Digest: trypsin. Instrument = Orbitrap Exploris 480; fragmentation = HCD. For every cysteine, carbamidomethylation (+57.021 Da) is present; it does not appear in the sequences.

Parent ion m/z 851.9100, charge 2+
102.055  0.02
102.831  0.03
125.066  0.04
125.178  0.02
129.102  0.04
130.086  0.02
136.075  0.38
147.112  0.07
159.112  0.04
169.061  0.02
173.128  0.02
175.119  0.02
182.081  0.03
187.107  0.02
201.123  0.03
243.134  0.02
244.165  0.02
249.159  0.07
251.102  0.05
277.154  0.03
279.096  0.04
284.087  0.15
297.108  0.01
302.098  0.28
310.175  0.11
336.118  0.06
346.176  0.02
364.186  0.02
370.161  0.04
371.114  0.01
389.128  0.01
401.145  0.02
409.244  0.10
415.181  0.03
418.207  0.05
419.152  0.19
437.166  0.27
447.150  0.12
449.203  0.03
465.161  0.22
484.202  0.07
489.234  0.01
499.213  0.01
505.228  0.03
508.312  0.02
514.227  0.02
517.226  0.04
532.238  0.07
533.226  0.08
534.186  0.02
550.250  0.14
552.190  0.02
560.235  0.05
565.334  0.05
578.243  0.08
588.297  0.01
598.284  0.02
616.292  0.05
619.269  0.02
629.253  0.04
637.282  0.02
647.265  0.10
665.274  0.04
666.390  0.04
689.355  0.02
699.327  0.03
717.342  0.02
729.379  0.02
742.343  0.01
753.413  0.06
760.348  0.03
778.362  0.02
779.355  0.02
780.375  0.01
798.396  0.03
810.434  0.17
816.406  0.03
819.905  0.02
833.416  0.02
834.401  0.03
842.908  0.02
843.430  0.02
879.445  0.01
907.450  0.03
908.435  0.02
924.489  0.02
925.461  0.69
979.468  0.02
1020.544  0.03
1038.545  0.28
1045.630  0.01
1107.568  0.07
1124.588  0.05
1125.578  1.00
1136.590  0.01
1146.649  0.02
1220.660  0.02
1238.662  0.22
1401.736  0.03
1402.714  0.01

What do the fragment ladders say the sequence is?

For the precursor at m/z 851.9100 in charge state 2+, the neutral mass is 1701.805 Da.

In the y series, reading runs from the C-terminus and begins at water plus a proton (19.018):
y1 147.112: +128.094 = K
y2 310.175: +163.063 = Y
y3 409.244: +99.069 = V
y4 508.312: +99.068 = V
y5 565.334: +57.022 = G
y7 753.413: +188.079 = a gap consistent with G + M, or S + T
y8 810.434: +57.021 = G
y9 925.461: +115.027 = tentatively D
y10 1038.545: +113.084 = L/I
y11 1125.578: +87.033 = S
y12 1238.662: +113.084 = L/I
y13 1401.736: +163.074 = Y
Step from the last y ion to MH+: 301.08 = an open gap

b-ion series, N-terminus onward, starting at 1.007 (a proton):
b(n) 302.098: +301.091 = a gap consistent with D + W
b(n) 465.161: +163.063 = Y
b(n) 578.243: +113.082 = L/I
b(n) 665.274: +87.031 = S
b(n) 778.362: +113.088 = L/I

Sequence with mass gaps: (301.091 Da)YLSL(115.027 Da)G(188.079 Da)GVVYK. Read L as L or I.

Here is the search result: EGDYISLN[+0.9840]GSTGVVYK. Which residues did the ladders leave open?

Gap 301.091 -> EGD (301.091)
Gap 115.027 -> N[+0.9840] (115.027)
Gap 188.079 -> ST (188.080)
The peptide's calculated mass is 1701.810 Da.

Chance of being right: 99%
Assigned peaks:
- a1+, 102.055
- y1-H2O+, 129.102
- y1-NH3+, 130.086
- imm. Y, 136.075
- y1+, 147.112
- b2-H2O+, 169.061
- IS-CO internal, 173.128
- IS internal, 201.123
- YI-CO internal, 249.159
- DY-CO internal, 251.102
- YI internal, 277.154
- DY internal, 279.096
- b3-H2O+, 284.087
- b3+, 302.098
- y2+, 310.175
- GDY internal, 336.118
- YIS-H2O internal, 346.176
- YIS internal, 364.186
- y3+, 409.244
- a4+, 437.166
- b4-H2O+, 447.150
- GDYI internal, 449.203
- b4+, 465.161
- y4+, 508.312
- a5+, 550.250
- b5-H2O+, 560.235
- y5+, 565.334
- b5+, 578.243
- a6+, 637.282
- b6-H2O+, 647.265
- b6+, 665.274
- y7+, 753.413
- b7-H2O+, 760.348
- b7+, 778.362
- y8+, 810.434
- precursor-H2O++, 842.908
- y9-H2O+, 907.450
- y9-NH3+, 908.435
- y9+, 925.461
- y10-H2O+, 1020.544
- y10+, 1038.545
- y11-H2O+, 1107.568
- y11+, 1125.578
- y12-H2O+, 1220.660
- y12+, 1238.662
- y13+, 1401.736